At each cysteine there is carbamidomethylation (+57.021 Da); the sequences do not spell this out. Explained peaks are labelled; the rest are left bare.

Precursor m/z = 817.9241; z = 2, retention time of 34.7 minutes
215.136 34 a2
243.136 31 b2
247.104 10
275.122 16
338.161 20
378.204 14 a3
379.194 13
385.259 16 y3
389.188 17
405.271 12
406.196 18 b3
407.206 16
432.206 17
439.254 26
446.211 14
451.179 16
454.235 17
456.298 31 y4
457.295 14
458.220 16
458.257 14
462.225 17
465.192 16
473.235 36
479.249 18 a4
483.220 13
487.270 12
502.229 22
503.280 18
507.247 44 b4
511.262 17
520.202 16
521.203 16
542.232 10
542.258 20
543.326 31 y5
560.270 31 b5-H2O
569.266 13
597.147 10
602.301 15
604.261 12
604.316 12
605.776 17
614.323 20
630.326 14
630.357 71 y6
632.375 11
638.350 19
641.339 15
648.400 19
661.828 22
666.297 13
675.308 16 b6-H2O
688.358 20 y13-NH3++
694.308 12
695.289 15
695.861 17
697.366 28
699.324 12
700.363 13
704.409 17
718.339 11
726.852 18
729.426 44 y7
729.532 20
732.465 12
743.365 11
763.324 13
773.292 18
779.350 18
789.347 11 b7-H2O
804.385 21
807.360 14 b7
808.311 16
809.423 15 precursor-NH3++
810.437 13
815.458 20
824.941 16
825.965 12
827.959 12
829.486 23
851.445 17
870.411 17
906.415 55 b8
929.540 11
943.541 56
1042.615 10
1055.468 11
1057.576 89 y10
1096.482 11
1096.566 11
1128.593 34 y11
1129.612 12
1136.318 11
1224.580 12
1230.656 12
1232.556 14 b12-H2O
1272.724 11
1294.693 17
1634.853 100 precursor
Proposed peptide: EIYTADNVVSSAPIR 0.99
Share of listed intensity explained: 38%
From protein: Protoporphyrinogen oxidase (CCNA_01157, A0A0H3C6L7)
Species: Caulobacter vibrioides
Neutral mass: 1633.834 Da
Order not shown by the fragments: E1-I2, D6-N7, P13-R15

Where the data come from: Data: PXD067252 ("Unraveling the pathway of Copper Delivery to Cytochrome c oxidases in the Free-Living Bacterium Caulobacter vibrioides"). The biological source of the sample is Caulobacter vibrioides NA1000. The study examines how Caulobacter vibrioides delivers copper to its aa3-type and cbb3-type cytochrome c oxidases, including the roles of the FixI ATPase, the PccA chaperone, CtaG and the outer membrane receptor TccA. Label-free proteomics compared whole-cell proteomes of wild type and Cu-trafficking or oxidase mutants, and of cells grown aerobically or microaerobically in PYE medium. Experimental condition: strain: NA1000; material: whole cells. Proteins were subjected to digestion with trypsin. Source instrument: timsTOF Pro.